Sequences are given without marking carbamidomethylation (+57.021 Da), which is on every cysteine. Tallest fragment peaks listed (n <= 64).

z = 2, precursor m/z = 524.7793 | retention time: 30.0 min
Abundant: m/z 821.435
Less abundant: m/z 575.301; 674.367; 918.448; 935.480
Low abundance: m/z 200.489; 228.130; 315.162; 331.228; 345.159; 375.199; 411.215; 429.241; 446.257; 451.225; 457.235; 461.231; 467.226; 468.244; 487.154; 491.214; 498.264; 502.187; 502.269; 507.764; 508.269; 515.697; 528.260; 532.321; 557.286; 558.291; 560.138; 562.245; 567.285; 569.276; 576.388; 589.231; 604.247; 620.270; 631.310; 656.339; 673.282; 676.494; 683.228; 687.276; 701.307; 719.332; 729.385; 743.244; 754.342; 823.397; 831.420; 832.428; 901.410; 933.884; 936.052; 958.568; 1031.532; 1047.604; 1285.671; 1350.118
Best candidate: LNFVEDLAK - 99%
Modifications: none
Formula: C48H77N11O15
Monoisotopic mass: 1047.5601 Da
Precursor mass error: -15.3 ppm
Bonds covered: 7 of 8
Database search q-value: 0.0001
Protein match: PCI domain-containing protein (PDIGIT_LOCUS12183, A0A9W4UPF7)
Organism: Periconia digitata
What each peak is:
* 331.228 = y3
* 446.257 = y4
* 575.301 = y5
* 674.367 = y6
* 821.435 = y7
* 411.215 = y7^2
* 935.480 = y8
* 468.244 = y8^2
* 228.130 = b2
* 375.199 = b3
* 831.420 = b7
* 557.286 = y5-18
* 918.448 = y8-17
* 457.235 = b4-17
* 701.307 = b6-17
* 491.214 = int(FVED)

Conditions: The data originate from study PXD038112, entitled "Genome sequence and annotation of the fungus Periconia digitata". Sample organism: Periconia digitata. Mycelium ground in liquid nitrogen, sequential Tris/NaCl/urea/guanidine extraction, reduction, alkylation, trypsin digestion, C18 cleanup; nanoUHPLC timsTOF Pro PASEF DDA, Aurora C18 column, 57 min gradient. Sample details: strain: Y3 (CNCM I-4278); material: mycelium. Digestion enzyme: trypsin. Tandem mass spectra were obtained on timsTOF Pro.